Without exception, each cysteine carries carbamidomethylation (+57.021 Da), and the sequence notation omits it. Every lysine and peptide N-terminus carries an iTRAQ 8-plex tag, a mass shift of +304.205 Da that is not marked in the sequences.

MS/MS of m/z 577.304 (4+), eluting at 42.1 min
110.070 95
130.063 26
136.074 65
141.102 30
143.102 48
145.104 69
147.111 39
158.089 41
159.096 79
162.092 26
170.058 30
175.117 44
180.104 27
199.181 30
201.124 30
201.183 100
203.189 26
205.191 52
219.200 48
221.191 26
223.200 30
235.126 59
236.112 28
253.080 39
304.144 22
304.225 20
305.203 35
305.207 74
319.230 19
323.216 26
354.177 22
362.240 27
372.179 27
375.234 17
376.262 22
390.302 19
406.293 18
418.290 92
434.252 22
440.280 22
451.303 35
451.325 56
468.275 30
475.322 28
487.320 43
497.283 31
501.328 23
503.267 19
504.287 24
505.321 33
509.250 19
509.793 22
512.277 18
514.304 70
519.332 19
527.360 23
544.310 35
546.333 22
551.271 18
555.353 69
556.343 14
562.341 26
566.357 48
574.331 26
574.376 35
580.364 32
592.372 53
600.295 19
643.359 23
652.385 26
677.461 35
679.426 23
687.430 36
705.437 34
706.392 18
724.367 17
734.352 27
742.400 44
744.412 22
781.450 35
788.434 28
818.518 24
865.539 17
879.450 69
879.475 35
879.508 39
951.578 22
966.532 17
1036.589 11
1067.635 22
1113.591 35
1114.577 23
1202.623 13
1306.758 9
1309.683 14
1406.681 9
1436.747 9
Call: LHPEPGTWEEFLDK
Probability: 0.90
Formula: C93[13C]14H160N24[15N]2O30 | Intensity explained: 15% | Species: Felis catus | Residues the ladder does not order: P3-E4, P5-G6, W8-F11, L12-D13
Peaks accounted for: H immonium 110.070, a1 390.302, b1 418.290, y1 451.325, b6^2+ 468.275, b7-18^2+ 509.793, a2 527.360, b2 555.353, y3 679.426, b4 781.450, b7 1036.589

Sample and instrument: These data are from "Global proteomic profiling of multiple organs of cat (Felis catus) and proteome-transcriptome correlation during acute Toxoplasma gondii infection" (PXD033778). Sample species: Felis catus. Experimental condition: time: 7 days post-infection. Cleavage enzyme: trypsin. The spectra were recorded on TripleTOF 5600.